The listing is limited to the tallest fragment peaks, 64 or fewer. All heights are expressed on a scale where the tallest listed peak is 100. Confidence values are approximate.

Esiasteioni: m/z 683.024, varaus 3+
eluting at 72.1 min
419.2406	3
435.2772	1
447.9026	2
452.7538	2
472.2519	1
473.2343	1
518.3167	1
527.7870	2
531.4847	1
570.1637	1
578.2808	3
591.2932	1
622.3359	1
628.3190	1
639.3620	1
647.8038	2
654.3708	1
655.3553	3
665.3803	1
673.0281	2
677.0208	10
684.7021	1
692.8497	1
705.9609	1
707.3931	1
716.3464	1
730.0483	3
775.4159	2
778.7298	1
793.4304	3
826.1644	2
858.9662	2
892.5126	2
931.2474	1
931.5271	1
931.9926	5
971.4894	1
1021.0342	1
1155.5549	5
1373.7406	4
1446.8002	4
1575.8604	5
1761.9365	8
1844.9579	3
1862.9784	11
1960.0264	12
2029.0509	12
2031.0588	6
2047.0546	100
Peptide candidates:
1. SPTGEEAVRDIVQFVPFR (0.99)
Chemical formula: C92H143N25O28
Calculated monoisotopic mass: 2046.0534 Da
Organism: Bos taurus
Identified fragments: {"419.2406": "y3", "518.3167": "y4", "578.2808": "b11^2", "665.3803": "y5", "677.0208": "prec-18^3", "793.4304": "y6", "892.5126": "y7", "931.9926": "y16^2", "1155.5549": "b11", "1446.8002": "y12", "1575.8604": "y13", "1761.9365": "y15", "1844.9579": "y16-18", "1862.9784": "y16", "1960.0264": "y17", "2047.0546": "prec"}

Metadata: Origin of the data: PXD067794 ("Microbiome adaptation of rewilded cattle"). The sample was obtained from Bos taurus. The proteins had been digested by trypsin. Source instrument: timsTOF Pro.